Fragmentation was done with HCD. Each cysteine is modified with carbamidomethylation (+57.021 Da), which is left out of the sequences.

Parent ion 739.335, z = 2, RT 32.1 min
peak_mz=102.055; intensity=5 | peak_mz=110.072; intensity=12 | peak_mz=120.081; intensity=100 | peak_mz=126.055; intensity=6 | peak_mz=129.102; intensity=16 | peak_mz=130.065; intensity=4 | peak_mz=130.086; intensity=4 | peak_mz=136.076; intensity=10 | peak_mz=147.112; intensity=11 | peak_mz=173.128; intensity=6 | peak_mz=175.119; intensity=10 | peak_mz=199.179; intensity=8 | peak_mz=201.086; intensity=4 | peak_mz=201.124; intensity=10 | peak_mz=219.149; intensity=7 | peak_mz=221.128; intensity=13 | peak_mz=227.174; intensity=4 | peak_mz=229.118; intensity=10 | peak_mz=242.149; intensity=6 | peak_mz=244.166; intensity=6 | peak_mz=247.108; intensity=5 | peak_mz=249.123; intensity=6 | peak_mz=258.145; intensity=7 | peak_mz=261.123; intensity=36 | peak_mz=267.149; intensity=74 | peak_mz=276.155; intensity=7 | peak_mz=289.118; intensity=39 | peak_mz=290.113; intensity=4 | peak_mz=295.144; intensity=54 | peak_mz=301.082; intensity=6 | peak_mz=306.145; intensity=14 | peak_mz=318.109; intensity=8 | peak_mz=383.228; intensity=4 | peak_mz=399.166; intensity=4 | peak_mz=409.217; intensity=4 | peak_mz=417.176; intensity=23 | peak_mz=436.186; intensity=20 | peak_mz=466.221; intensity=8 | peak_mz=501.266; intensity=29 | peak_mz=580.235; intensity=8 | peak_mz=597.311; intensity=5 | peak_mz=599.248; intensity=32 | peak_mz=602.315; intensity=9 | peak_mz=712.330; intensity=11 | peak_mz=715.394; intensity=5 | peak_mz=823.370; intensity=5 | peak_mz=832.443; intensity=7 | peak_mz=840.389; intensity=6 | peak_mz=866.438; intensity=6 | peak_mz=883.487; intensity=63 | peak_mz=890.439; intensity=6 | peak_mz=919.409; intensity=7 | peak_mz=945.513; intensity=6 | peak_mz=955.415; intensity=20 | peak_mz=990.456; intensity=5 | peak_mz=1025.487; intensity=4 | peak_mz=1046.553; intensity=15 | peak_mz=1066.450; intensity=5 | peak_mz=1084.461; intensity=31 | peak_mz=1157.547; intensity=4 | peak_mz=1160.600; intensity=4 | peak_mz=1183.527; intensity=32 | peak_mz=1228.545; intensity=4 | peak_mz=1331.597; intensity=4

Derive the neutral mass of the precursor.
1476.655 Da, calculated as (m/z − 1.00728) × 2.

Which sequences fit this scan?
FFVEDQIYCEK, 0.99

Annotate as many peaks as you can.
102.055 -> immonium E | 120.081 -> immonium F | 129.102 -> y1-H2O | 130.086 -> y1-NH3 | 136.076 -> immonium Y | 147.112 -> y1 | 201.124 -> int(VE-CO) | 229.118 -> int(VE) | 242.149 -> int(QI) | 258.145 -> y2-H2O | 267.149 -> a2 | 276.155 -> y2 | 295.144 -> b2 | 436.186 -> y3 | 599.248 -> y4 | 712.330 -> y5 | 823.370 -> y6-NH3 | 840.389 -> y6 | 955.415 -> y7 | 1066.450 -> y8-H2O | 1084.461 -> y8 | 1183.527 -> y9

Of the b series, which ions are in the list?
b2.

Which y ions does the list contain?
y1, y2, y3, y4, y5, y6, y7, y8 and y9.